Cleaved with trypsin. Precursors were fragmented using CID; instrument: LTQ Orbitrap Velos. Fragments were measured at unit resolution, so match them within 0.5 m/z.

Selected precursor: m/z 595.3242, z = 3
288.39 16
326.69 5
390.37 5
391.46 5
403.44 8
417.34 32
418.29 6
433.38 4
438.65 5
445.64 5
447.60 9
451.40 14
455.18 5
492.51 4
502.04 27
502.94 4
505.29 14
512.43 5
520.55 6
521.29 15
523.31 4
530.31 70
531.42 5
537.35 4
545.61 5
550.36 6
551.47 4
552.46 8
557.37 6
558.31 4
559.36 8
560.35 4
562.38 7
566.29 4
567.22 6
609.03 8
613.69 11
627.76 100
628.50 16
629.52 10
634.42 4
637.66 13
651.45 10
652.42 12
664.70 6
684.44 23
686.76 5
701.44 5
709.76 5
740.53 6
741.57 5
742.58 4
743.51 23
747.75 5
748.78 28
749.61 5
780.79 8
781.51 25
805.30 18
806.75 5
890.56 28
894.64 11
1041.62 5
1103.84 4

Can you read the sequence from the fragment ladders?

The precursor, m/z 595.3242 with charge state 3+, has neutral mass 1782.951 Da.

y ladder from the C-terminus, baseline water + proton = 19.018:
y2 288.39: +269.37 = a gap that fits L/I + R (order open)
y3 417.34: +128.95 = E
y4 530.31: +112.97 = L/I
y5 629.52: +99.21 = V
y6 743.51: +113.99 = N
y7 890.56: +147.05 = possibly F, or M(+15.99)
How far from the last y ion to MH+? 893.40 = residues not identified by this step

From the N-terminus, the b series, with one proton (1.007) as its origin:
b2 505.29: +504.28 = a gap that fits A + E, or L/I + S, or T + V, after taking off the terminal +304.21 (order open)
b3 652.42: +147.13 = possibly F, or M(+15.99)
b4 781.51: +129.09 = E
b5 894.64: +113.13 = L/I
b6 1041.62: +146.98 = possibly F, or M(+15.99)

Reading, N- to C-terminus: [504.28][147.13]EL[146.98]NVLE[269.37] (unresolved stretches are given as masses). Leu and Ile weigh the same, so both are written L.

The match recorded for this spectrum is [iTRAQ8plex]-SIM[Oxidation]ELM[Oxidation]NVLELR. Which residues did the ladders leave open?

[iTRAQ8plex]-SI weighs 504.321, for the gap of 504.28.
M[Oxidation] weighs 147.035, for the gap of 147.13.
M[Oxidation] weighs 147.035, for the gap of 146.98.
LR weighs 269.185, for the gap of 269.37.
Its calculated mass is 1782.953 Da, and the precursor gives 1782.951.

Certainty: 99%
Explained peaks: 627.76 (b8^2); 530.31 (y4); 417.34 (y3); 890.56 (y7); 748.78 (b10^2); 781.51 (b4); 743.51 (y6); 684.44 (b9^2); 288.39 (y2); 521.29 (b6^2); 505.29 (b2); 652.42 (b3); 894.64 (b5); 629.52 (y5); 418.29 (y3+i); 1041.62 (b6); 531.42 (y4+i); 634.42 (b3-18)